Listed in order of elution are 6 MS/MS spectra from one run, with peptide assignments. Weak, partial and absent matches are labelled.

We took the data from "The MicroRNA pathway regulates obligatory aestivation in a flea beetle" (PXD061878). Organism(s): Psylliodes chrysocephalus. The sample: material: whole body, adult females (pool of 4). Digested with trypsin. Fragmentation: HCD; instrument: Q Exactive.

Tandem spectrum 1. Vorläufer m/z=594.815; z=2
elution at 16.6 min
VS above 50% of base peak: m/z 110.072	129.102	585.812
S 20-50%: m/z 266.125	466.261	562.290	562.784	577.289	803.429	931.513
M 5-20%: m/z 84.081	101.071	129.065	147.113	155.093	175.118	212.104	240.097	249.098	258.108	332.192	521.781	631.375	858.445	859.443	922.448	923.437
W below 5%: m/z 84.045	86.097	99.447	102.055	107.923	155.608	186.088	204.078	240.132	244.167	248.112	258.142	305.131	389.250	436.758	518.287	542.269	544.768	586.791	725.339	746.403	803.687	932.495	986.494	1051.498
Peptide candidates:
1. EQKGDLEITR | very strong
Identified fragments:
ion	m/z
imm(E-18)	84.045
imm(K-17)	84.081
imm(L/I)	86.097
imm(Q)	101.071
a1	102.055
y1	175.118
b2-18	240.097
b2	258.108
y3	389.250
y8^2+	466.261
y4	518.287
y9-17^2+	521.781
precursor-18^2+	585.812
y5	631.375
y6	746.403
y7	803.429
y8	931.513

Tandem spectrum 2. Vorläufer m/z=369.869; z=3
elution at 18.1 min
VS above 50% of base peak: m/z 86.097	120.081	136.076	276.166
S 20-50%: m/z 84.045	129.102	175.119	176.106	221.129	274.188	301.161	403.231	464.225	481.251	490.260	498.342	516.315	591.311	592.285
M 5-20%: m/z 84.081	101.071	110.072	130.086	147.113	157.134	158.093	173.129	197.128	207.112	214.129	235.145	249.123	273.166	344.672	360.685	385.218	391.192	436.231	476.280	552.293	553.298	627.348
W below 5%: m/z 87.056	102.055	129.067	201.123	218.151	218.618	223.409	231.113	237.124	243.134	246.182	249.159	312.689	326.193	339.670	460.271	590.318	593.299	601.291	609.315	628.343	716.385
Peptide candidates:
1. RGSYQIEVR | very strong
Identified fragments:
ion	m/z
imm(E-18)	84.045
imm(L/I)	86.097
imm(Q)	101.071
imm(E)	102.055
imm(Y)	136.076
y1-17	158.093
y1	175.119
b2	214.129
a3	273.166
y2	274.188
b3	301.161
b6-17^2+	344.672
y3-18	385.218
y3	403.231
a4	436.231
b4	464.225
y4	516.315
b5	592.285
y5-17	627.348

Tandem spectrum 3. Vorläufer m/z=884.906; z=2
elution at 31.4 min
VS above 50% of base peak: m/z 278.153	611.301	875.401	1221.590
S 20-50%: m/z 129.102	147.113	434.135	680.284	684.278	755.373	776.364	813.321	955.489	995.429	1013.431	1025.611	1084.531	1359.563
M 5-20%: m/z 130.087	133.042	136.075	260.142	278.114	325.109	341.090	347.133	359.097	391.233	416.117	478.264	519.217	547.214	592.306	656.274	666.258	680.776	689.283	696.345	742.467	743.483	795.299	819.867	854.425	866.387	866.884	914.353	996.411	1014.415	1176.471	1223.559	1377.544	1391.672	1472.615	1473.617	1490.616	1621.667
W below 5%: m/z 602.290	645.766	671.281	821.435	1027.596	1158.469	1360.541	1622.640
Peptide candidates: unidentified

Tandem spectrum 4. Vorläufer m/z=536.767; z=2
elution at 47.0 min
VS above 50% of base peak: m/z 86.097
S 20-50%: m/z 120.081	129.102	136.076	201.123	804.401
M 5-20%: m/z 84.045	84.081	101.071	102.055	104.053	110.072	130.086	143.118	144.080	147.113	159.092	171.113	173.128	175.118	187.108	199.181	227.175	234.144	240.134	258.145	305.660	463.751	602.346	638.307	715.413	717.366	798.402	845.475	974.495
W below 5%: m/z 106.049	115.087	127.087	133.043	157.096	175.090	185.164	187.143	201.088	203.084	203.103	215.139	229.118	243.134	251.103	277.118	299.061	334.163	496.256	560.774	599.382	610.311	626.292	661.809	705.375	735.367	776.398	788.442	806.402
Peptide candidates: no confident match

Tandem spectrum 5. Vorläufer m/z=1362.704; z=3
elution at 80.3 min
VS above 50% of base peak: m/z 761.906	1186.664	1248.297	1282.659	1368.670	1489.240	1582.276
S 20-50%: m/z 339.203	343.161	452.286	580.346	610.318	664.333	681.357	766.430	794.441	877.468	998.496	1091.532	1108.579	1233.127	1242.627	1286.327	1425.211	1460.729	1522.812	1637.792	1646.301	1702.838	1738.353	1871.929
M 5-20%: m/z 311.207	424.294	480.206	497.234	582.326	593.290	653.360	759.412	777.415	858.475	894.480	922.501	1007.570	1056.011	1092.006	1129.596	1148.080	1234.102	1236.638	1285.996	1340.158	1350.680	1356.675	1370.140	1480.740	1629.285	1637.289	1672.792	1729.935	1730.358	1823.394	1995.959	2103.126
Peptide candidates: unassigned

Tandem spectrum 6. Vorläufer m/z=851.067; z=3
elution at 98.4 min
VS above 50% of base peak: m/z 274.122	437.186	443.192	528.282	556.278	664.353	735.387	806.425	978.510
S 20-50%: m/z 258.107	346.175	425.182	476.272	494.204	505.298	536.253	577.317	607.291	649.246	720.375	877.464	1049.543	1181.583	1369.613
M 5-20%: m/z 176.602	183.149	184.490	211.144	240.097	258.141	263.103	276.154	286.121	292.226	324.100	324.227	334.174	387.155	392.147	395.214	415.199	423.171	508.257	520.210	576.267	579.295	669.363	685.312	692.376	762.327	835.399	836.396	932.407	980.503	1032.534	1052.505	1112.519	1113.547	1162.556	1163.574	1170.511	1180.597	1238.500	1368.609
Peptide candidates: no confident match
A peptide near this m/z would explain some peaks: LC(cam)YVALDFEQEMATAAASTSLEK (3+, m/z 850.07): b2 274.122, y2 276.154, b3 437.186, y4 476.272, b4 536.253, y5 577.317, b5 607.291, y6 664.353, b6 720.375, y7 735.387, y8 806.425, b7 835.399, y9 877.464, y10 978.510, y11 1049.543, b11 1368.609